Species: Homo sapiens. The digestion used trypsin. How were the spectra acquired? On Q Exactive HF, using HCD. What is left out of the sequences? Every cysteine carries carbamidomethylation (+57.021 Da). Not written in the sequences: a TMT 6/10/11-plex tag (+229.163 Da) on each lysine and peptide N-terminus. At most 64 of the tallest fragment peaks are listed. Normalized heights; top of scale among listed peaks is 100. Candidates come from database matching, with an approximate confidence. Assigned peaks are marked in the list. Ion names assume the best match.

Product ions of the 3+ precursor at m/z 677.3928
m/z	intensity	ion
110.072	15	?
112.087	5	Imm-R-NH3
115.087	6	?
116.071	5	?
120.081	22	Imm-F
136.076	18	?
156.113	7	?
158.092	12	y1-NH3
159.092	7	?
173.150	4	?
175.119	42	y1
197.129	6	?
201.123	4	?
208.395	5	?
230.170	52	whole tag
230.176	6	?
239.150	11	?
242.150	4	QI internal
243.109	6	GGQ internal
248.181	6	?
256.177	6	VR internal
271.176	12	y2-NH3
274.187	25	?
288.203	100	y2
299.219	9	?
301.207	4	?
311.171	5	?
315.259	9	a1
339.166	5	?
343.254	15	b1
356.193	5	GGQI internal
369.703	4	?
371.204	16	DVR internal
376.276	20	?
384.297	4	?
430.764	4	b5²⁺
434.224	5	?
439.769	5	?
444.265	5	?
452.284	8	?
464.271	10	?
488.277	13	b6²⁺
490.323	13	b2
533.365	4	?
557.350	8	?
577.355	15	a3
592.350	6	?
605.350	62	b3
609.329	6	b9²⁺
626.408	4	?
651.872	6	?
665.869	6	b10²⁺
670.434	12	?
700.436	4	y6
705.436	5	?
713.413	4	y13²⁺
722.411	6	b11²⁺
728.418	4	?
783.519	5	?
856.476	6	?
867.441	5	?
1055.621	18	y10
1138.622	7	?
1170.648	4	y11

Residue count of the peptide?
16 residues.

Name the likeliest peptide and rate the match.
* IFDVRN(+0.98)GGQILIADLR | 99%

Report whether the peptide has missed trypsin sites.
The peptide has 1, after R5.

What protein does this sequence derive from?
Protein SEC13 homolog (SEC13, P55735), residues 39 to 54.

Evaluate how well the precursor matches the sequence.
The error is +2.1 ppm relative to the theoretical m/z of 677.3914.